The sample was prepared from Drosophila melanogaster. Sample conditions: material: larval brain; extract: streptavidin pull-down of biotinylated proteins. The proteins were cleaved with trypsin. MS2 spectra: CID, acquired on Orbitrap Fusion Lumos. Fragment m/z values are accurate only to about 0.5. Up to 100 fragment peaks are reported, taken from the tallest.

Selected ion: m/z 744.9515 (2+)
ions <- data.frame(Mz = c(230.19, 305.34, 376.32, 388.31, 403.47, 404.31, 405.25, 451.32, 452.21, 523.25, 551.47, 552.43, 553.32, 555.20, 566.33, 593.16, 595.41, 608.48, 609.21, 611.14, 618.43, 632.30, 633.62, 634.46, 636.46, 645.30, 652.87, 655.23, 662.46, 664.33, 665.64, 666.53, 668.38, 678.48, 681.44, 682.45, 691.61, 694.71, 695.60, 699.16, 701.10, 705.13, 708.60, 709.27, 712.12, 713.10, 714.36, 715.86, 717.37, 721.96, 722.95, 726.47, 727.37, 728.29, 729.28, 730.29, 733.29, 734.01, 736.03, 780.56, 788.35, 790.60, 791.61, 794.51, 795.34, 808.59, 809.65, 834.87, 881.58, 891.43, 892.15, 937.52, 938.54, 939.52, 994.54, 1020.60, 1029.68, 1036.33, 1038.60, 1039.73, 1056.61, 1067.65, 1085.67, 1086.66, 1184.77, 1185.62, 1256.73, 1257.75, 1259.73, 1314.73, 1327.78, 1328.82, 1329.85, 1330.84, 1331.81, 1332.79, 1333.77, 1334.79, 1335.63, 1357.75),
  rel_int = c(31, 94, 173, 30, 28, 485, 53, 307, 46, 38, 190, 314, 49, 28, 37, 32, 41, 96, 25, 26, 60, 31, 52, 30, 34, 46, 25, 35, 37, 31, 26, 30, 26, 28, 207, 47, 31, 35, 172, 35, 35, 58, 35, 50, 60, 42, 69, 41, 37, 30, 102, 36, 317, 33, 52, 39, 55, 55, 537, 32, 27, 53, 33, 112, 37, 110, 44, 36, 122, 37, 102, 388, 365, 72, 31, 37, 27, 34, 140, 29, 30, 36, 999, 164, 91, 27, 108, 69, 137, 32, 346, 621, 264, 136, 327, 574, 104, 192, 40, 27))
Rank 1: (tmtpro)-VFGSLETK(tmtpro)
Probability: 0.99
Elemental formula: C56[13C]14H115N11[15N]4O19; Calculated mass: 1487.8845 Da; Explained intensity: 49%; Protein: Voltage-dependent anion-selective channel (porin, Q94920); Taxon: Drosophila melanogaster
What each peak is: 451.32: y1 | 552.43: y2 | 681.44: y3 | 794.51: y4 | 881.58: y5 | 938.54: y6 | 1085.67: y7 | 404.31: b1 | 551.47: b2 | 608.48: b3 | 695.60: b4 | 808.59: b5 | 937.52: b6 | 1038.60: b7 | 1067.65: y7-H2O | 790.60: b5-H2O | 1020.60: b7-H2O | 376.32: a1 | 780.56: a5 | 736.03: precursor-H2O^2+ | 405.25: b1 13C | 452.21: y1 13C | 553.32: y2 13C | 682.45: y3 13C | 791.61: b5-H2O 13C | 795.34: y4 13C | 809.65: b5 13C | 939.52: y6 13C | 1039.73: b7 13C | 1086.66: y7 13C